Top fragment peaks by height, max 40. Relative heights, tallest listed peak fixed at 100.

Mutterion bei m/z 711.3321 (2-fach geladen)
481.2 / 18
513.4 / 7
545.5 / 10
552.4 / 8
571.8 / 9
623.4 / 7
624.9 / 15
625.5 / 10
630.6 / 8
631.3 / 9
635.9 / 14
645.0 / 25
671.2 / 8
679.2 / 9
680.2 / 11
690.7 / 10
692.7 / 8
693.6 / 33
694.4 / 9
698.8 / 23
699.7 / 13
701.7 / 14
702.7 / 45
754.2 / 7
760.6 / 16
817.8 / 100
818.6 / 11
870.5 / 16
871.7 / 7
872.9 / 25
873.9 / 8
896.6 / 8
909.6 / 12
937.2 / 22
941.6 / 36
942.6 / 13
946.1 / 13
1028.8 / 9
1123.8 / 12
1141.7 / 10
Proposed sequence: DGVLQANTAASLM[Oxidation]D (99%)
Chemical formula: C57H96N16O24S
Theoretical neutral mass: 1420.6504 Da
Error: -0.5 ppm
From protein: Band 7 domain-containing protein (SELMODRAFT_269939, D8TAA0)
Species: Selaginella moellendorffii
Measured neutral mass: 1420.650 Da
Residues whose order the peaks leave open: D1-Q5, A6-T8, M13-D14
Peak assignments: 481.2 -> y4, 513.4 -> b5, 552.4 -> y5, 623.4 -> y6, 702.7 -> parent-H2O 2+, 870.5 -> b9, 909.6 -> y9, 941.6 -> b10, 942.6 -> b10 M+1, 1028.8 -> b11, 1123.8 -> b12-H2O, 1141.7 -> b12

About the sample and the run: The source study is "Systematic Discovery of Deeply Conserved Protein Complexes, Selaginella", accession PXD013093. The analysed material came from Selaginella moellendorffii. Sample details: run type: fraction series; material: green tissue; extract: native protein extract, size exclusion chromatography; fraction: SEC fraction 03. Proteolysis: trypsin. Data were collected on Orbitrap Fusion Lumos. Fragment tolerance: 0.5 m/z.